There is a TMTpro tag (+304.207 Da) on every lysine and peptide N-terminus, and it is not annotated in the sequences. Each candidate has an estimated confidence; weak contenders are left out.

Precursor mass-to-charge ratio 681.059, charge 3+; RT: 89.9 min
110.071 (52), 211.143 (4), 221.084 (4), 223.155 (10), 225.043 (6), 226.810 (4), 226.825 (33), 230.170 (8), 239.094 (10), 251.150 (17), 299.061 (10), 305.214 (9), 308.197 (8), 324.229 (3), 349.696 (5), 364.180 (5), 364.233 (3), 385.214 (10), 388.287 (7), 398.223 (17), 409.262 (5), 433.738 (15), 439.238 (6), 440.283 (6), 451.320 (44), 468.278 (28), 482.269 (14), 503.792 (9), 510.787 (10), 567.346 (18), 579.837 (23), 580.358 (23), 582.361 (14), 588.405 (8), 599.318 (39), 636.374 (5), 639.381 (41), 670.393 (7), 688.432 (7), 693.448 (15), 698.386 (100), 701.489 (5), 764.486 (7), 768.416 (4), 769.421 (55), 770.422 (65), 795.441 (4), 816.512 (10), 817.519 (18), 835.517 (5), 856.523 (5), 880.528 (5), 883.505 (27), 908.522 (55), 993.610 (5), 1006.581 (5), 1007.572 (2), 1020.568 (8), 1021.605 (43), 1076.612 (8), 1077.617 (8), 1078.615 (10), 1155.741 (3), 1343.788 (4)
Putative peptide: YMVPLIHLMGMK
Chance of being right: 0.99
Calculated monoisotopic mass: 2040.1583 Da; Share of listed intensity explained: 62%; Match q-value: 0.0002; From protein: 2-nitropropane dioxygenase (Bd2156, Q6ML62); Organism: Bdellovibrio bacteriovorus; Residues whose order the peaks leave open: none
Fragment ions:
| m/z | ion |
|---|---|
| 110.071 | immonium H |
| 211.143 | internal PL |
| 223.155 | internal IH-28 |
| 251.150 | internal IH |
| 305.214 | cleaved tag |
| 324.229 | internal PLI |
| 364.233 | internal LIH |
| 440.283 | a1 |
| 451.320 | y1 |
| 468.278 | b1 |
| 510.787 | y6^2+ |
| 579.837 | b7^2+ |
| 582.361 | y2 |
| 599.318 | b2 |
| 636.374 | b8^2+ |
| 639.381 | y3 |
| 670.393 | a3 |
| 698.386 | b3 |
| 770.422 | y4 |
| 795.441 | b4 |
| 880.528 | a5 |
| 883.505 | y5 |
| 908.522 | b5 |
| 993.610 | a6 |
| 1020.568 | y6 |
| 1021.605 | b6 |
| 1343.788 | y9 |

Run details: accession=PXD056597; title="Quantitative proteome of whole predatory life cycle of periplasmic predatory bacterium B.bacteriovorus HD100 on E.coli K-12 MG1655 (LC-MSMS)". Origin (species): Bdellovibrio bacteriovorus HD100. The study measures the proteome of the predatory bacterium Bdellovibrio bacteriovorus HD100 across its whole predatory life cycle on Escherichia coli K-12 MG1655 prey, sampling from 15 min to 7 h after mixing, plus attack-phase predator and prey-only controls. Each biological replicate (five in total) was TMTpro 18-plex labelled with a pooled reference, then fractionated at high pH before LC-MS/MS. Protease: trypsin. The spectra were recorded on Orbitrap Fusion Lumos.